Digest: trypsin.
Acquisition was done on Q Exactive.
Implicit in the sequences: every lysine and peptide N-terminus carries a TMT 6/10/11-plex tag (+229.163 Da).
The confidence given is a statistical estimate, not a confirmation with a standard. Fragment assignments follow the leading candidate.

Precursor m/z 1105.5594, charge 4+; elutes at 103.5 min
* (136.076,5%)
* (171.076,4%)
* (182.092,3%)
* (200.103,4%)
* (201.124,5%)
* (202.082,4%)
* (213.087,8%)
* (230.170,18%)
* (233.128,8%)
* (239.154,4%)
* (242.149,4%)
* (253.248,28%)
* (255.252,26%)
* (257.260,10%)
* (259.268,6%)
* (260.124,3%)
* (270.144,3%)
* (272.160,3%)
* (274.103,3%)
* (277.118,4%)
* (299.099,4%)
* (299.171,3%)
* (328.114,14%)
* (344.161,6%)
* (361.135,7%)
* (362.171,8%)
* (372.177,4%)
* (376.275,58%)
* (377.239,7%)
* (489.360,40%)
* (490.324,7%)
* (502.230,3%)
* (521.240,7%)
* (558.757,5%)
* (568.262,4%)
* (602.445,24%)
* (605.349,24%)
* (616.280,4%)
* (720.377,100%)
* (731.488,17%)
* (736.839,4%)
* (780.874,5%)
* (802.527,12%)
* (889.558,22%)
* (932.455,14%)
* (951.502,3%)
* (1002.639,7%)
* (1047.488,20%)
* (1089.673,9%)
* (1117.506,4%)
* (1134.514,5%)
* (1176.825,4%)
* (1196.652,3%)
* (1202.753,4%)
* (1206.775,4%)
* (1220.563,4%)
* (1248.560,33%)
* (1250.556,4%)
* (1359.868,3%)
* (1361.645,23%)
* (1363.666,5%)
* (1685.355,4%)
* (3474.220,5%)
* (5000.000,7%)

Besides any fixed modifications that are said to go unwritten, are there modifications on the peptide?
None.

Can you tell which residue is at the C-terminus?
Lysine, K.

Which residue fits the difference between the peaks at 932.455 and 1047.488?
The spacing of 115.033 matches aspartate (D), whose residue mass is 115.027.

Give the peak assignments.
376.275	y1
489.360	y2
602.445	y3
731.488	y4
802.527	y5
889.558	y6
1002.639	y7
1089.673	y8
1202.753	y9
377.239	b1
490.324	b2
605.349	b3
720.377	b4
932.455	b6
1047.488	b7
1134.514	b8
1248.560	b9
1361.645	b10
1220.563	a9
200.103	int. QA
201.124	int. VT
202.082	int. SN
213.087	int. DP
242.149	int. IQ
260.124	int. TSA
272.160	int. AVT
274.103	int. GDT
277.118	int. FE
299.171	int. QAV
328.114	int. DDP
344.161	int. TPY-H2O
361.135	int. TSGD
362.171	int. TPY
372.177	int. EEL
136.076	imm Y
230.170	whole tag

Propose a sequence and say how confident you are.
FLDDPDDSNIQAVTSGDTPYTSAATFEELSLSAELLK (0.99)